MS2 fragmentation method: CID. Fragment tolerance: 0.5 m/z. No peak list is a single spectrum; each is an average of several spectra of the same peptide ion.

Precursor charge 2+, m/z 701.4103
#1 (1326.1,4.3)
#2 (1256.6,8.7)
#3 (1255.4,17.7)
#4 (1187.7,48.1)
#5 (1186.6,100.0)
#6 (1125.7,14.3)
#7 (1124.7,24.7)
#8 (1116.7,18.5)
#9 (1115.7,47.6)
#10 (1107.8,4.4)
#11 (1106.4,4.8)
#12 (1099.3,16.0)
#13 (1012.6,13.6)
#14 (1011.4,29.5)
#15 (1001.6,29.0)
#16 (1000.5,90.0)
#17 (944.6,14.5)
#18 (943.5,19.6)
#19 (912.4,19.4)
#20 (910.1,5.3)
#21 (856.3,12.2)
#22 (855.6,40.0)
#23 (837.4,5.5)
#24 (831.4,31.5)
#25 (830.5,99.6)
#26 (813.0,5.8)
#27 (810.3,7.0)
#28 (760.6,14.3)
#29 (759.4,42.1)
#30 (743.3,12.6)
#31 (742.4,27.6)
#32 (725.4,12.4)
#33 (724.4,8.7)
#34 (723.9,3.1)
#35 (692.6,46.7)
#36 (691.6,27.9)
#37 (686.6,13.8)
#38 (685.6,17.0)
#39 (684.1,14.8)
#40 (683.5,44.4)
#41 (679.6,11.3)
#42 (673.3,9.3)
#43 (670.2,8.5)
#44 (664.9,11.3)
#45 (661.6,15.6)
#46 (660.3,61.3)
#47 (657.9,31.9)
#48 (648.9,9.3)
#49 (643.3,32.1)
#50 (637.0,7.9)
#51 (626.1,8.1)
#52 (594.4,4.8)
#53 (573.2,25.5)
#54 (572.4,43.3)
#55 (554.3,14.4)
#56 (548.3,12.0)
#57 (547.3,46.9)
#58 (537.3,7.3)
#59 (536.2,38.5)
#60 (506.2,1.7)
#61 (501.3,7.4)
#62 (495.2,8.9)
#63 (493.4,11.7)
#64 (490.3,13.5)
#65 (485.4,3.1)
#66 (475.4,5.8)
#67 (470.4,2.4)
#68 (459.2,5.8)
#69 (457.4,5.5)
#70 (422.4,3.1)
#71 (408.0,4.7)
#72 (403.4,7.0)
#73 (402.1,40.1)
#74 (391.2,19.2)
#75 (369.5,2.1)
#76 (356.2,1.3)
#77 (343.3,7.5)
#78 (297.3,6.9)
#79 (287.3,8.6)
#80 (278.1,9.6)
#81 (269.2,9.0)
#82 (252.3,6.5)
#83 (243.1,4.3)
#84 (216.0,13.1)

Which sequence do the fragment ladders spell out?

Neutral precursor mass: 1400.806 Da, from m/z 701.4103 at charge 2+.

y series, C-terminal end first, starting from the mass of water plus a proton (19.018):
y2 278.1: +259.1 = possibly C + R, or K/Q + M (order not shown)
y3 391.2: +113.1 = L/I
y4 490.3: +99.1 = V
y5 547.3: +57.0 = G
y6 660.3: +113.0 = L/I
y7 759.4: +99.1 = V
y8 830.5: +71.1 = A
y9 943.5: +113.0 = L/I
y10 1000.5: +57.0 = G
y11 1115.7: +115.2 = D
y12 1186.6: +70.9 = A
From the end of the y ladder to the whole peptide (MH+): 215.2 = possibly K/Q + S, or N + T (order not shown)

b ions, from the N-terminus, starting at a proton (1.007):
b2 216.0: +215.0 = possibly K/Q + S, or N + T (order not shown)
b3 287.3: +71.3 = A
b4 402.1: +114.8 = D
b5 459.2: +57.1 = G
b6 572.4: +113.2 = L/I
b7 643.3: +70.9 = A
b8 742.4: +99.1 = V
b9 855.6: +113.2 = L/I
b10 912.4: +56.8 = G
b11 1011.4: +99.0 = V
b12 1124.7: +113.3 = L/I
Final b -> MH+ less water: 259.1 = possibly C + R, or K/Q + M (order not shown)

Combined: <215.0>ADGLAVLGVL<259.1>. These steps give only the mass of each gap. L stands for leucine or isoleucine, which have the same mass.

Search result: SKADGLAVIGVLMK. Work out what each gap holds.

215.0 Da is SK, whose residues add up to 215.127.
259.1 Da is MK, whose residues add up to 259.135.
Its calculated mass is 1400.806 Da, and the precursor gives 1400.806.

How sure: near certain
Assignments: 278.1 y2, 391.2 y3, 490.3 y4, 547.3 y5, 660.3 y6, 759.4 y7, 830.5 y8, 943.5 y9, 1000.5 y10, 1115.7 y11, 1186.6 y12, 657.9 y13++, 216.0 b2, 287.3 b3, 402.1 b4, 459.2 b5, 572.4 b6, 643.3 b7, 742.4 b8, 855.6 b9, 912.4 b10, 1011.4 b11, 1124.7 b12, 269.2 b3-H2O, 554.3 b6-H2O, 724.4 b8-H2O, 725.4 b8-NH3, 837.4 b9-H2O, 692.6 p-H2O++, 548.3 y5 isotope, 743.3 b8 isotope, 760.6 y7 isotope, 831.4 y8 isotope, 944.6 y9 isotope, 1001.6 y10 isotope, 1012.6 b11 isotope, 1116.7 y11 isotope, 1125.7 b12 isotope, 1187.7 y12 isotope